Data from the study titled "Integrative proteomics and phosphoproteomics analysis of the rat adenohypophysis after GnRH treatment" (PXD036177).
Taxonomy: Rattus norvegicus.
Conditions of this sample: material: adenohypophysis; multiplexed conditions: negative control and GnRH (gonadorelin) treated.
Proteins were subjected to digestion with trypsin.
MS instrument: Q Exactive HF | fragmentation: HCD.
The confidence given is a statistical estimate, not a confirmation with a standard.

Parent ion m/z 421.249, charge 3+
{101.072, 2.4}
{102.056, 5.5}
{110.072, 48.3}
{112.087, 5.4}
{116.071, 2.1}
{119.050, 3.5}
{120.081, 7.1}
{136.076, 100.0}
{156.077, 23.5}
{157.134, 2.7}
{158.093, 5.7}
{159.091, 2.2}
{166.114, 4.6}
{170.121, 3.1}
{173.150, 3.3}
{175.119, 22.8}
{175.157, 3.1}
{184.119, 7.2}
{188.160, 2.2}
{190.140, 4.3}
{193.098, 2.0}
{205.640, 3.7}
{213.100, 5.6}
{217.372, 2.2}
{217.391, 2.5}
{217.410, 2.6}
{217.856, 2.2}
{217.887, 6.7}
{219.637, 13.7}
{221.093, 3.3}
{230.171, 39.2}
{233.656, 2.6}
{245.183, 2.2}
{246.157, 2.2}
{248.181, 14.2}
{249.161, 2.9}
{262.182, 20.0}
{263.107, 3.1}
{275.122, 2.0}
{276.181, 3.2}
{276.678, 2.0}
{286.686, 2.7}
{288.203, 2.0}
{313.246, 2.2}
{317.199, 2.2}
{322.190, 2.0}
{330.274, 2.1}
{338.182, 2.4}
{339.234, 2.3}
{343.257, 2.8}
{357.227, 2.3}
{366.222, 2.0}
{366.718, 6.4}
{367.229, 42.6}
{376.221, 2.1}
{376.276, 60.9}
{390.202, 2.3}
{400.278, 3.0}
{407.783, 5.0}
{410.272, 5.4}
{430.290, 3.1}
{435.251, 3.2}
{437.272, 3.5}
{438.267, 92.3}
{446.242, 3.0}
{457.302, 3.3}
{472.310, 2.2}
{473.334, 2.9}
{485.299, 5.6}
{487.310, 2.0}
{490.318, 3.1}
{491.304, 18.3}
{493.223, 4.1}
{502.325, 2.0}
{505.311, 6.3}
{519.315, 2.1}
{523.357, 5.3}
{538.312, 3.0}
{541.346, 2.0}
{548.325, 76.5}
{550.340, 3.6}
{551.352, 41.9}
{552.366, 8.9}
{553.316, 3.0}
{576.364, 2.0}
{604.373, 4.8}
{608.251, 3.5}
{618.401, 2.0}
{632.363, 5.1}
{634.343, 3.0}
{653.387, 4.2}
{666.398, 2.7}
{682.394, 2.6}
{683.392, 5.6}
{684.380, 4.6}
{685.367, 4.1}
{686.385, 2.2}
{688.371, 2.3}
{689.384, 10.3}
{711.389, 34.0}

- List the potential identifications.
  [TMT6plex]-HALYGDK[TMT6plex] (near certain, 99%)

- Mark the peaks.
  136.076 (Y immonium); 438.267 (b2); 548.325 (y3); 376.276 (y1); 110.072 (H immonium); 367.229 (b1); 551.352 (b3); 230.171 (intact tag); 711.389 (y4); 491.304 (y2); 219.637 (b2^2); 184.119 (b1^2); 410.272 (a2); 523.357 (a3); 221.093 (YG internal); 276.181 (b3^2); 339.234 (a1); 246.157 (y2^2); 193.098 (YG-28 internal)